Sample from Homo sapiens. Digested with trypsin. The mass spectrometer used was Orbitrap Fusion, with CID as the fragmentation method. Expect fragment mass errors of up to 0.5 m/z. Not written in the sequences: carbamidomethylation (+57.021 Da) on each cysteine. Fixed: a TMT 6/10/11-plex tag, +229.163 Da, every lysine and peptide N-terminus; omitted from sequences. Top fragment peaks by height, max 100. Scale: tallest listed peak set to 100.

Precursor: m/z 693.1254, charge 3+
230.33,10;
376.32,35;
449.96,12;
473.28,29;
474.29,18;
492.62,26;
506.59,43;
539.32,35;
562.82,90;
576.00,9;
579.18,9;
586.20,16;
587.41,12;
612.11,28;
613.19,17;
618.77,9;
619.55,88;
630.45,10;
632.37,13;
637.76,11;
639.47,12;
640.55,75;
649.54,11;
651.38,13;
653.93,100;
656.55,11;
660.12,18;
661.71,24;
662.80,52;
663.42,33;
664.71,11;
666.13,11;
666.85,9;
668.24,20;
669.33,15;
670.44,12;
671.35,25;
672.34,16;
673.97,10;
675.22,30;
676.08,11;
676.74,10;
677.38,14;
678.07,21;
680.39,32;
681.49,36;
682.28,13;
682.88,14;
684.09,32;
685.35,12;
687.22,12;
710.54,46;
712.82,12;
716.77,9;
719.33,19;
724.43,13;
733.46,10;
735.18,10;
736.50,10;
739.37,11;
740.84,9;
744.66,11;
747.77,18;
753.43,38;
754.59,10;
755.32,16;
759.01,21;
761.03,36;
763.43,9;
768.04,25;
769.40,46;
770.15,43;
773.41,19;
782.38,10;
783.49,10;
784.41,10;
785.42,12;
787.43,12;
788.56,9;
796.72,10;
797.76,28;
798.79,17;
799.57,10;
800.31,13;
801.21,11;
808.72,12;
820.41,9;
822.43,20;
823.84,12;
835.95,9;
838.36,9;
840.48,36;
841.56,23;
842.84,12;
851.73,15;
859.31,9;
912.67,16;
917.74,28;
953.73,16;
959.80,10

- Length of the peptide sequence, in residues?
  A total of 12 residues.

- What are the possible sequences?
  KIPTIILSITYK 99%

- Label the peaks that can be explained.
  y1+ (376.32), b4++ (449.96), b5++ (506.59), y2+ (539.32), b6++ (562.82), b7++ (619.55), b8-H2O++ (653.93), b8++ (662.80), b9-H2O++ (710.54), y4-NH3+ (736.50), y4+ (753.43), y4+ iso1 (754.59), b10-H2O++ (761.03), b10++ (770.15), y5+ (840.48), y5+ iso1 (841.56), b11++ (851.73)

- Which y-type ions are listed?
  y1, y2, y4 and y5.